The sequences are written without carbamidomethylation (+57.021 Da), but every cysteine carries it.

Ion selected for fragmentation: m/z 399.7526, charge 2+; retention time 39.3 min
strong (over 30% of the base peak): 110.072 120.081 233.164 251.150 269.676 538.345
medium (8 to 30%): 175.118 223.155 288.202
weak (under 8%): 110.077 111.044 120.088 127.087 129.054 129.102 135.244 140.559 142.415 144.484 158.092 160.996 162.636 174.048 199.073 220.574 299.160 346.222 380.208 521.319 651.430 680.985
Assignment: FIHLLR
Confidence: high, 90%
Modifications: none
Calculated mass: 797.4912 Da
Mass error: -0.7 ppm
Explained intensity: 90%
Bonds covered: 4 of 5
Precursor neutral mass: 797.491 Da
Stretches of unproven order: H3-L4
Ions assigned: imm H at 110.07 | imm F at 120.08 | y1-NH3 at 158.09 | y1 at 175.12 | internal IH-CO at 223.16 | a2 at 233.16 | internal IH at 251.15 | y4²⁺ at 269.68 | y2 at 288.20 | b3-H2O at 380.21 | y4-NH3 at 521.32 | y4 at 538.35 | y5 at 651.43

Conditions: The sample is from Homo sapiens. Digested with trypsin. For these spectra the fragmentation method was HCD.